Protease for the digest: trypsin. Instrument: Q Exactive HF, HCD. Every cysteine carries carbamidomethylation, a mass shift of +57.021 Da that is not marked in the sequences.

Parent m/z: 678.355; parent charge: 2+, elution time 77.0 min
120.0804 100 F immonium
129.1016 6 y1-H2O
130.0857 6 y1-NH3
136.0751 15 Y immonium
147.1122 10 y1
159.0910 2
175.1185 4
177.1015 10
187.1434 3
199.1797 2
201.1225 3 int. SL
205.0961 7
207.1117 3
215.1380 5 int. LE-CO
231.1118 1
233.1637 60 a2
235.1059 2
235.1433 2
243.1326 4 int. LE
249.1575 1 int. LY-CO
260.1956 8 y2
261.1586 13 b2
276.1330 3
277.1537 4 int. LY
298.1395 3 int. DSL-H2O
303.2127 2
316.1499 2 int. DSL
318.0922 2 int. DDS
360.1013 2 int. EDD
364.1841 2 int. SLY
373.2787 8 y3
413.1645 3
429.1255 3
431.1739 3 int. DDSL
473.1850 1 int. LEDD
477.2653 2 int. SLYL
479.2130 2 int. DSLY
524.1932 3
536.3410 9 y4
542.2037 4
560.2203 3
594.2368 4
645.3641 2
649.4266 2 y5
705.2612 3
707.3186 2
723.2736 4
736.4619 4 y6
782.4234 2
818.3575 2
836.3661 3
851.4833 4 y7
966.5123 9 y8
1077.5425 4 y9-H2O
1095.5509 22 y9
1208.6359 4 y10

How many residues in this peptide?
11 residues in total.

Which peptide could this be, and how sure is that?
FLEDDSLYLLK
Assignment confidence: 99%

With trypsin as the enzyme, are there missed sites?
There are none.

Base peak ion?
The m/z 120.0804 peak is F immonium, meaning the immonium ion of phenylalanine.

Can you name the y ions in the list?
y1, y2, y3, y4, y5, y6, y7, y8, y9 and y10.